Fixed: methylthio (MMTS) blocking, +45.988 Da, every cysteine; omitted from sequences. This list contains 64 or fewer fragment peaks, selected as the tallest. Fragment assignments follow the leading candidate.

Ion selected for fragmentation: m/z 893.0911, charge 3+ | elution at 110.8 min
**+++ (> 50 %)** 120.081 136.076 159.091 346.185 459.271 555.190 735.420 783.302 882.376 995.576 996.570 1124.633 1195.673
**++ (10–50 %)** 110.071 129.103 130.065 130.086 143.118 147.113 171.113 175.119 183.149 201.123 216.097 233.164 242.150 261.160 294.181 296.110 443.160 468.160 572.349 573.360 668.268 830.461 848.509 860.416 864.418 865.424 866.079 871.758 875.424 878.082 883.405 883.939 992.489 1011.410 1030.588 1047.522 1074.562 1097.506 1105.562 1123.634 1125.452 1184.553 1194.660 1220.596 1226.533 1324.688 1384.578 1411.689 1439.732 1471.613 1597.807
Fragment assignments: immonium F 120.081, y1-H2O 129.103, y1-NH3 130.086, a2 143.118, y1 147.113, b2 171.113, b3 242.150, y2 296.110, y4 468.160, y5 555.190, y6 668.268, y7 783.302, b8 864.418, b8 13C 865.424, y8 882.376, b9 992.489, y9 1011.410, b10 1105.562, y10 1125.452, y13 1384.578, y14 1471.613
Candidate sequences:
#1 GLASLFQM(ox)QLTSGTTNEVDISGDCK, probable
Modifications: oxidation on M8
Calculated mass: 2676.2081 Da
Precursor error: +16.2 ppm
Intensity explained: 34%
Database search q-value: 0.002
Organism: Rattus norvegicus
Neutral mass: 2676.251 Da
Residues whose order the peaks leave open: G1-L2, S4-M8, G13-T15, G22-D23
Probably mixed in: WGTDEAQFIYILGNR (2+, m/z 891.95): y1 175.119, y3 346.185, y4 459.271, y5 572.349, y6 735.420, y9 1123.634, y10 1194.660

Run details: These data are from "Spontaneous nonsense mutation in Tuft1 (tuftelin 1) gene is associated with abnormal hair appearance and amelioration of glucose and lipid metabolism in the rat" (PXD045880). The sample material stems from Rattus norvegicus. Enzyme used for proteolysis: trypsin. Fragmentation by HCD; spectra measured on Orbitrap Exploris 480.